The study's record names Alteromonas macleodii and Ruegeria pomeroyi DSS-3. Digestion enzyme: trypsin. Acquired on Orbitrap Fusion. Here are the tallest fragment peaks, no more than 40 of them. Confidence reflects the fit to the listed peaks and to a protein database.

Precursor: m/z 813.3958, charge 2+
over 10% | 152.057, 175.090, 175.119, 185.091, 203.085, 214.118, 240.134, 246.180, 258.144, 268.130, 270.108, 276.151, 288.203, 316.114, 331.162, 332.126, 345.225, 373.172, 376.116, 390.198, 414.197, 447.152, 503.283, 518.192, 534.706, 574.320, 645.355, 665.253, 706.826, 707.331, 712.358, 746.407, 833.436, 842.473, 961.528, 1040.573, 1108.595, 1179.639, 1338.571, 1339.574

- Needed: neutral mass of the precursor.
  Applying (m/z − 1.00728) × 2 yields 1624.777 Da.

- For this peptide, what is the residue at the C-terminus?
  K, that is, lysine.

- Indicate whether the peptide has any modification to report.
  None to report.

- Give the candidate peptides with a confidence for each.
  AMEDAFKSTAALNEK
How sure: very strong, 99%

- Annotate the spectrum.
  m/z 276.151: y2
m/z 390.198: y3
m/z 503.283: y4
m/z 574.320: y5
m/z 645.355: y6
m/z 746.407: y7
m/z 833.436: y8
m/z 961.528: y9
m/z 1108.595: y10
m/z 1179.639: y11
m/z 712.358: y13^2
m/z 203.085: b2
m/z 332.126: b3
m/z 447.152: b4
m/z 518.192: b5
m/z 665.253: b6
m/z 258.144: y2-18
m/z 373.172: y3-17
m/z 175.090: a2
m/z 316.114: internal EDA
m/z 331.162: internal STAA
m/z 376.116: internal MED

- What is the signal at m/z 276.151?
  Ion y2 is the peak at m/z 276.151: the last 2 residues (EK), charge 1+.